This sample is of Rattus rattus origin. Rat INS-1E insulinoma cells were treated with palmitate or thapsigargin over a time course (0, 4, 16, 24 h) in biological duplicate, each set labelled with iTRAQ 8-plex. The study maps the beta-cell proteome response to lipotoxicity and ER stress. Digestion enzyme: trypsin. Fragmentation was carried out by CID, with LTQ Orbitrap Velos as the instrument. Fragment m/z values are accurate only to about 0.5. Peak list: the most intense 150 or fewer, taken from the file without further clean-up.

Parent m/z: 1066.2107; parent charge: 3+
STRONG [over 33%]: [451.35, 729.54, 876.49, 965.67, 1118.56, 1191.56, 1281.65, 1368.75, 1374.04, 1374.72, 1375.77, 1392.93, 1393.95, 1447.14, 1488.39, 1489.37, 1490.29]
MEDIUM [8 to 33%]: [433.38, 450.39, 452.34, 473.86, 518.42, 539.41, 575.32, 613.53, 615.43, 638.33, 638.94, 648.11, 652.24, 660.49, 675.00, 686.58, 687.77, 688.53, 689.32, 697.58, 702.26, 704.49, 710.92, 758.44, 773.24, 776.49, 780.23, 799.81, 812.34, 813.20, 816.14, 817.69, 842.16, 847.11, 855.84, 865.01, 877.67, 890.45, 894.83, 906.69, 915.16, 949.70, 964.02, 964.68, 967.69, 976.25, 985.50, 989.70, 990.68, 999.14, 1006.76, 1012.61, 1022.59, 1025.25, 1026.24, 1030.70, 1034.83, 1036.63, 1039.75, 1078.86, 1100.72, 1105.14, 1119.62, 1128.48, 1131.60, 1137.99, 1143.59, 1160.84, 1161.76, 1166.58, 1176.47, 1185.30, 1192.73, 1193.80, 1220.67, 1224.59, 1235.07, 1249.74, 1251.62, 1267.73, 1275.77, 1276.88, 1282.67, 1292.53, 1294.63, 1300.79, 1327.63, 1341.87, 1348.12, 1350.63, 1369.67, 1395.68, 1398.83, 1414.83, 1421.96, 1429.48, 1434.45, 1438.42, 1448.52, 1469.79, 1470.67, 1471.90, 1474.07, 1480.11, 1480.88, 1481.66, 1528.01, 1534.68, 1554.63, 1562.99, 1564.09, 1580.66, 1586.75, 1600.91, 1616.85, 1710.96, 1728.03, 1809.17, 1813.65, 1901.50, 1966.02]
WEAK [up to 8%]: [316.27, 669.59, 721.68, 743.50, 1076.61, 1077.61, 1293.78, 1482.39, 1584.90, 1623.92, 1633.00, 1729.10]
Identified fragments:
451.35	y1
729.54	y3
876.49	y4
989.70	y5
1118.56	y6
1281.65	y7
1368.75	y8
1469.79	y9
1616.85	y10
433.38	b1
575.32	b3
704.49	b4
817.69	b5
964.68	b6
1077.61	b7
1293.78	b9
1392.93	b10
1728.03	b13
915.16	b14++
1292.53	b20++
1374.04	b21++
1275.77	b9-H2O
452.34	y1 13C
877.67	y4 13C
990.68	y5 13C
1119.62	y6 13C
1276.88	b9-H2O 13C
1282.67	y7 13C
1369.67	y8 13C
1393.95	b10 13C
1470.67	y9 13C
1729.10	b13 13C
Call: (itraq8)-QAAELFLDTVSTFTSYELM(ox)DYK(itraq8)
Certainty: 99%
Monoisotopic mass: 3195.6147 Da; Mass error: -1.4 ppm; Intensity explained: 30%; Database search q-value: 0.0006; From protein: 26S proteasome non-ATPase regulatory subunit 6 (Psmd6, Q6PCT9); Precursor neutral mass: 3195.610 Da; Residues whose order the peaks leave open: D8-T9, S11-T12